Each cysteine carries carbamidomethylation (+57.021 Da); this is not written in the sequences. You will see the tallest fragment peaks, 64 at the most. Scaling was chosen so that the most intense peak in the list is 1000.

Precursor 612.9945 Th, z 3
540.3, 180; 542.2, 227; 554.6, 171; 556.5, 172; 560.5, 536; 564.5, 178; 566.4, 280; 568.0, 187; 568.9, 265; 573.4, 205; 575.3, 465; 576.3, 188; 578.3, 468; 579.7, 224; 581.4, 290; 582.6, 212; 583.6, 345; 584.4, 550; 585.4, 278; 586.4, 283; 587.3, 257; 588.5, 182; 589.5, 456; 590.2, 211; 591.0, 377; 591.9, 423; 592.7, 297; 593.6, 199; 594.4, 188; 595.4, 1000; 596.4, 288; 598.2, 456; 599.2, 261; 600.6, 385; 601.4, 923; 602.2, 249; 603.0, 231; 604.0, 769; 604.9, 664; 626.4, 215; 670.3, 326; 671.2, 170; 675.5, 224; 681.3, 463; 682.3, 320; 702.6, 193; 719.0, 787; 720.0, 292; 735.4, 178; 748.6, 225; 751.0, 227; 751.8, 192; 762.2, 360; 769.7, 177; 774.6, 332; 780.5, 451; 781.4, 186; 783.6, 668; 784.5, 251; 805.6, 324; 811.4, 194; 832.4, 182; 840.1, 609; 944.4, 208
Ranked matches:
1. ASLESAKQELVDYKQK, 99%
Chemical formula: C80H133N21O28 | Bond coverage: 8 of 15 | Protein match: Golgin subfamily A member 5 (Golga5, Q9QYE6) | Position in protein: 417-432 | Residues whose order the peaks leave open: A1-S2, A6-E9, Y13-K16
What each peak is: 566.4 is y4, 675.5 is y11(2+), 681.3 is y5, 719.0 is y12(2+), 780.5 is y6, 781.4 is y6 13C, 783.6 is y13(2+), 840.1 is y14(2+), 944.4 is b9

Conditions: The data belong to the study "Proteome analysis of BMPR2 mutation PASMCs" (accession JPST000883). organism=Mus musculus. The sample: material: pulmonary artery smooth muscle cells; genotype: BMPR2 mutant, PERK conditional knockout; treatment: hypoxia. Digest: trypsin. Which instrument? Orbitrap Fusion ETD. MS2 resolution: low (0.5 m/z tolerance).